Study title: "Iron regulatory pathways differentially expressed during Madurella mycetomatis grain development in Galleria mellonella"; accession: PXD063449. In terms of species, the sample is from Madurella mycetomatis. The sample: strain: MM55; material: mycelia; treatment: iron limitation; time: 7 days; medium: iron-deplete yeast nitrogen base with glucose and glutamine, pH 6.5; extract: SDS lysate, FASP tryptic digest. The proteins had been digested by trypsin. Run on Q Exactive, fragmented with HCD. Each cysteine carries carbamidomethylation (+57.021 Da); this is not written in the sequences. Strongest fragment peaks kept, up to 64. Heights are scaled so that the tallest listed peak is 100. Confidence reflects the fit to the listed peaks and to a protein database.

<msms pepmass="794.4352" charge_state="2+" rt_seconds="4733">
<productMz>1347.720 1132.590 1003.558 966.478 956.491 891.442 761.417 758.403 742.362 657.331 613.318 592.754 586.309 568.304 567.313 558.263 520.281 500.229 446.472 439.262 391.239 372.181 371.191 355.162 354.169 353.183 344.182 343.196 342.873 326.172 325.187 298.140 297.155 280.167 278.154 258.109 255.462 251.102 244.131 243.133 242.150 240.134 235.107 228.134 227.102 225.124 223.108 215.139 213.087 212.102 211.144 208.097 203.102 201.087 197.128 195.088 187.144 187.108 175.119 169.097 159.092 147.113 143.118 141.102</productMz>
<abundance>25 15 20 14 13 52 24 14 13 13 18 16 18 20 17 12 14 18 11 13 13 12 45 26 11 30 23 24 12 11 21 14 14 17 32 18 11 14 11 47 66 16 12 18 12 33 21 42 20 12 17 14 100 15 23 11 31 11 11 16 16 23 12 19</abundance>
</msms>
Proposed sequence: IQTLELELQEIMK
Est. probability: 0.99
PTMs: none; Cleavages seen: 9 of 12; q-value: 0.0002; Protein's organism: Madurella mycetomatis; Neutral mass: 1586.856 Da; Peptide ends: one end was not made by the enzyme; Order not shown by the fragments: I1-Q2, L6-E7, L8-Q9
Fragment annotation: b2 242.150 | int ELQ 371.191 | b2-NH3 225.124 | y2 278.154 | int ELQ-H2O 353.183 | b3 343.196 | y6 761.417 | y1 147.113 | int TLE 344.182 | b3-H2O 325.187 | b5-NH3 568.304 | y8 1003.558 | b5-H2O 567.313 | y9 1132.590 | y4 520.281 | y3 391.239 | b4-NH3 439.262 | b3-NH3 326.172